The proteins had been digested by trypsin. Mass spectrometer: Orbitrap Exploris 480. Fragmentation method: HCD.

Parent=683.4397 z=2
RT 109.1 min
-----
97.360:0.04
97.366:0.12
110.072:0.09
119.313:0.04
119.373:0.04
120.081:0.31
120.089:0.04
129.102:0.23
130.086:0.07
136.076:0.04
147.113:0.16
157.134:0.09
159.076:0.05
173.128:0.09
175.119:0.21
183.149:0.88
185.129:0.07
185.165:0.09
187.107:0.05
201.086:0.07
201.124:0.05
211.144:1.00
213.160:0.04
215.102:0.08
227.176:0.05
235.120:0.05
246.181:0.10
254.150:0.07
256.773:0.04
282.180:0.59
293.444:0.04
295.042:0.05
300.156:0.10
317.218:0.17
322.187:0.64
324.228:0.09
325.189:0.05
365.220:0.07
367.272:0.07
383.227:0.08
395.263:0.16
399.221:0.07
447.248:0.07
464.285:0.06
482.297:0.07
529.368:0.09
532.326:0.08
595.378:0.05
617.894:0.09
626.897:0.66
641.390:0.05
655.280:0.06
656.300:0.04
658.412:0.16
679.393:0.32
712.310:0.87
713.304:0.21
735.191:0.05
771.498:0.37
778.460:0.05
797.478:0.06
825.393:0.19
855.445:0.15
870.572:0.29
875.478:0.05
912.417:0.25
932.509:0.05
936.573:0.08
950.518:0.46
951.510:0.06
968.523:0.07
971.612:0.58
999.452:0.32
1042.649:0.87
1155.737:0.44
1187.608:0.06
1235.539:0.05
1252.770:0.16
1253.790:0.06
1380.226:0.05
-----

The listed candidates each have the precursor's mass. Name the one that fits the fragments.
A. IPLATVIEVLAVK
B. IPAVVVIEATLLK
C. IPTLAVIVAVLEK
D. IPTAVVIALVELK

A, peptide IPLATVIEVLAVK.

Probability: 99%
Explained peaks: 147.11 is y1, 246.18 is y2, 317.22 is y3, 529.37 is y5, 658.41 is y6, 771.50 is y7, 870.57 is y8, 971.61 is y9, 1042.65 is y10, 1155.74 is y11, 1252.77 is y12, 626.90 is y12++, 211.14 is b2, 324.23 is b3, 395.26 is b4, 595.38 is b6, 936.57 is b9, 129.10 is y1-H2O, 130.09 is y1-NH3, 641.39 is y6-NH3, 617.89 is y12-H2O++, 183.15 is a2, 367.27 is a4, 157.13 is int. LA-CO, 173.13 is int. TV-CO, 185.13 is int. LA, 185.17 is int. VI-CO, 201.12 is int. TV, 213.16 is int. VI, 282.18 is int. PLA, 383.23 is int. PLAT, 482.30 is int. PLATV
Probably mixed in: HPALLFVDGVSSIGSMDFR (3+), giving 175.12 is y1, 235.12 is b2, 322.19 is y2, 532.33 is b5, 679.39 is b6, 712.31 is y6, 778.46 is b7, 825.39 is y7, 912.42 is y8, 999.45 is y9